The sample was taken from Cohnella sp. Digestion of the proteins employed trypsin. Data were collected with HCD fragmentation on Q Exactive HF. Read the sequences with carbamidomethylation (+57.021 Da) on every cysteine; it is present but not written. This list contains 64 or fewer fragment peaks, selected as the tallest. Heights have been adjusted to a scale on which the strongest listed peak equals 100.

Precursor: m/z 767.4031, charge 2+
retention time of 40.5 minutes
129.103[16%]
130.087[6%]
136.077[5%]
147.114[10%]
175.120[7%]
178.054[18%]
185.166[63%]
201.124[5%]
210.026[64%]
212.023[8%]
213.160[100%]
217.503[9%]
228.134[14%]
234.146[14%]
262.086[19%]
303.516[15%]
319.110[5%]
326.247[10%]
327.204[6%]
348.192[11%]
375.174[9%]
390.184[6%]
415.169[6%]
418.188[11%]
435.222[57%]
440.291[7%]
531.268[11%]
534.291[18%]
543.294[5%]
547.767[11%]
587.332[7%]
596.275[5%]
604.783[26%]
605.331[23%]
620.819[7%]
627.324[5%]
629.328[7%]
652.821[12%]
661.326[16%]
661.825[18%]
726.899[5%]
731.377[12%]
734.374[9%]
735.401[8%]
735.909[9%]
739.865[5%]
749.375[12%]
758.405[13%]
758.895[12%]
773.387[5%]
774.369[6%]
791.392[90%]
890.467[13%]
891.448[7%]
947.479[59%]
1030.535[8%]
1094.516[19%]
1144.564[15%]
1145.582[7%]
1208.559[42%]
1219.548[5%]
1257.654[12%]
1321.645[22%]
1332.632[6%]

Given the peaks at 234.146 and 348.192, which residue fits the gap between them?
With a residue mass of 114.043, asparagine (N) matches the gap of 114.046.

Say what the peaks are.
m/z 129.103: y1-H2O
m/z 130.087: y1-NH3
m/z 147.114: y1
m/z 185.166: a2
m/z 213.160: b2
m/z 228.134: int IN
m/z 234.146: y2
m/z 262.086: int NM(ox)
m/z 319.110: int NM(ox)G
m/z 326.247: b3
m/z 327.204: int VIN
m/z 348.192: y3
m/z 375.174: int INM(ox)
m/z 418.188: y4-NH3
m/z 435.222: y4
m/z 440.291: b4
m/z 534.291: y5
m/z 547.767: y11++
m/z 587.332: b5
m/z 596.275: y12-NH3++
m/z 604.783: y12++
m/z 605.331: y6
m/z 627.324: b6-NH3
m/z 629.328: y13-CH4SO++
m/z 652.821: y13-NH3++
m/z 661.326: y13++
m/z 661.825: y13++ isotope
m/z 734.374: y7
m/z 735.401: precursor-CH4SO++
m/z 735.909: precursor-CH4SO++ isotope
m/z 758.405: precursor-H2O++
m/z 758.895: precursor-NH3++
m/z 773.387: y8-H2O
m/z 774.369: y8-NH3
m/z 791.392: y8
m/z 890.467: y9
m/z 947.479: y10
m/z 1094.516: y11
m/z 1144.564: y12-CH4SO
m/z 1208.559: y12
m/z 1257.654: y13-CH4SO
m/z 1321.645: y13

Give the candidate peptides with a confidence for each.
IVINM(ox)GVGEAVSNSK
P(correct): 0.99
Alternatives: n/a

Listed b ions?
b2, b3, b4 and b5.

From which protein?
Large ribosomal subunit protein uL5 (rplE, A0ABT6T991, Cohnella hashimotonis), residues 35 to 49.

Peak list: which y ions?
y1, y2, y3, y4, y5, y6, y7, y8, y9, y10, y11, y12 and y13.